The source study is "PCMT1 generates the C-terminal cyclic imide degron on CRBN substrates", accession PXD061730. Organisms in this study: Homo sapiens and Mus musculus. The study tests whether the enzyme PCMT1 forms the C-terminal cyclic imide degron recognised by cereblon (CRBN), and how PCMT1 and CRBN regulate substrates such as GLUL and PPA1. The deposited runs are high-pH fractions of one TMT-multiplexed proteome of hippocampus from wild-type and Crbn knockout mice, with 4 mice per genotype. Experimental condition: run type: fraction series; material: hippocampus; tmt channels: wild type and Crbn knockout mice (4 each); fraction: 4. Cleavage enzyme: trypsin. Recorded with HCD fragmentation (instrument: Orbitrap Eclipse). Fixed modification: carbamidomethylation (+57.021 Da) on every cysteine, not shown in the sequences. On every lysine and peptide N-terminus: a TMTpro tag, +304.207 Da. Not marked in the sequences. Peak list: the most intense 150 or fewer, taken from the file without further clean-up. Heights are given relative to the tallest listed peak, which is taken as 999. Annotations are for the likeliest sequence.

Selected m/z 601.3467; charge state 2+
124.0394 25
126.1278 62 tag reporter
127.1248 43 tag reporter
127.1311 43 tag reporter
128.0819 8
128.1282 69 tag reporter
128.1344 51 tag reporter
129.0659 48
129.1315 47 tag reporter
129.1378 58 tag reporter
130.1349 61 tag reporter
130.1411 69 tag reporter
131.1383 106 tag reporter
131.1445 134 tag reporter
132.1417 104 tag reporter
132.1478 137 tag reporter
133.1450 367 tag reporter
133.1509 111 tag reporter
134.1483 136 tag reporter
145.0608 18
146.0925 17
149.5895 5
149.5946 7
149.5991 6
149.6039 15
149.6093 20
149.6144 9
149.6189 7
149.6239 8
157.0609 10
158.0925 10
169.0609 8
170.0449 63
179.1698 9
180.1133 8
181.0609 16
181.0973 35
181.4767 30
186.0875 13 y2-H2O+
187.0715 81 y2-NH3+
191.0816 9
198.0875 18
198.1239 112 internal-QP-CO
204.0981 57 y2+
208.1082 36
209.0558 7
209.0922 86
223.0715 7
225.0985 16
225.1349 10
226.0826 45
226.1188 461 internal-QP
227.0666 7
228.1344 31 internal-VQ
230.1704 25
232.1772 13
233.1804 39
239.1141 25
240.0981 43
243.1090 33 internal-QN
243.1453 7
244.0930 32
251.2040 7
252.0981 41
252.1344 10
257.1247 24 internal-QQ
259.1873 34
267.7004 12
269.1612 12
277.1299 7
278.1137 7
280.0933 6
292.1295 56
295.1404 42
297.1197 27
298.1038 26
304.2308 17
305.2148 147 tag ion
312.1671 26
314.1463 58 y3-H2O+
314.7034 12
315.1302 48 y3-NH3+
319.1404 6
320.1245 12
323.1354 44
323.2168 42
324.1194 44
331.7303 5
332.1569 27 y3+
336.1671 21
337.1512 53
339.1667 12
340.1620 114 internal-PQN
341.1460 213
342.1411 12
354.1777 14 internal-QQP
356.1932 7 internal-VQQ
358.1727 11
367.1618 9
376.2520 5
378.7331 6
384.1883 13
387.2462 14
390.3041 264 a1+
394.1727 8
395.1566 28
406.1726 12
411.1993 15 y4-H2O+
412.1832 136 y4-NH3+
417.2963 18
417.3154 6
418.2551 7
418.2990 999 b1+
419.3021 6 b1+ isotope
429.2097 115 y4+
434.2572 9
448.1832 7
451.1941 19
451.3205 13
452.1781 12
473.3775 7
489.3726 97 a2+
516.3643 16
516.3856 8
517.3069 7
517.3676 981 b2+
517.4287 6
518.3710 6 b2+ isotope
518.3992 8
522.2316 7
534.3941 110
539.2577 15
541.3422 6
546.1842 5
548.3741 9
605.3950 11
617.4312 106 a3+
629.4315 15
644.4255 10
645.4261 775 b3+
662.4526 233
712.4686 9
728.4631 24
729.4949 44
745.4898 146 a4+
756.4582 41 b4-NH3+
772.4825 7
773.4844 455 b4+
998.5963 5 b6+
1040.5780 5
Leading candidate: LVQQPQNA
How sure: 99%
Competing matches: none close
Elemental formula: C46[13C]7H89N13[15N]2O16; Monoisotopic mass: 1200.6787 Da; Explained intensity: 75%; Backbone bonds with an ion: 6 of 7; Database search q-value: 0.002; Protein match: 4-aminobutyrate aminotransferase, mitochondrial (Abat, P61922); Residues: 115-122; Protein's organism: Mus musculus; Measured neutral mass: 1200.679 Da